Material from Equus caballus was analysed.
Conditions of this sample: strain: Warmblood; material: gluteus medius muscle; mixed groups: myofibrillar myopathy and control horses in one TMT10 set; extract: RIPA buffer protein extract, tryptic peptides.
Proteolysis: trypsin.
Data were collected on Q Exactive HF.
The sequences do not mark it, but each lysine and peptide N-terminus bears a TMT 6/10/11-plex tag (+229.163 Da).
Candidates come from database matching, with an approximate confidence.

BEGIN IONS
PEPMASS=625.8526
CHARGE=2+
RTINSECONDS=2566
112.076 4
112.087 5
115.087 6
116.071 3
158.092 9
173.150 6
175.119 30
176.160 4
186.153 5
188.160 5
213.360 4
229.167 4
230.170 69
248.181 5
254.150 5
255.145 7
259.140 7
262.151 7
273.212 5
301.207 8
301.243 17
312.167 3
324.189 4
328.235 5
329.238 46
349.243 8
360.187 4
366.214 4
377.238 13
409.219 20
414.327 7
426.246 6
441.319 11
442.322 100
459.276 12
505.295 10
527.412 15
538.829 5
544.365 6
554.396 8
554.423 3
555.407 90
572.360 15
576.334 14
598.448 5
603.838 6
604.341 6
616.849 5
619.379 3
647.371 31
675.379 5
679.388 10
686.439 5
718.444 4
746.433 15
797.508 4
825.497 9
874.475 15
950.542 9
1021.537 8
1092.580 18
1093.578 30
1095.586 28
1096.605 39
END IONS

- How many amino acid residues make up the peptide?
  Its length is 9 residues.

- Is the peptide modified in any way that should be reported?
  None.

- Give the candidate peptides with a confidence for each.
  FQAAVQTTR
Confidence: very strong, 99%

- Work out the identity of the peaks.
  175.119 (y1); 604.341 (y5); 675.379 (y6); 874.475 (y8); 377.238 (b1); 505.295 (b2); 576.334 (b3); 647.371 (b4); 746.433 (b5); 158.092 (y1-NH3); 259.140 (y2-NH3); 360.187 (y3-NH3); 349.243 (a1); 619.379 (a4); 718.444 (a5); 616.849 (precursor-H2O^2); 112.087 (imm R-NH3); 230.170 (tag ion)

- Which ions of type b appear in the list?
  b1, b2, b3, b4 and b5.

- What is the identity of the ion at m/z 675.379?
  m/z 675.379 represents y6, namely the last 6 residues (AVQTTR), charge 1+.

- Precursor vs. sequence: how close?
  The calculated m/z is 625.8564, so the error is -6.0 ppm.

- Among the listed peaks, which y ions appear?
  y1, y5, y6 and y8.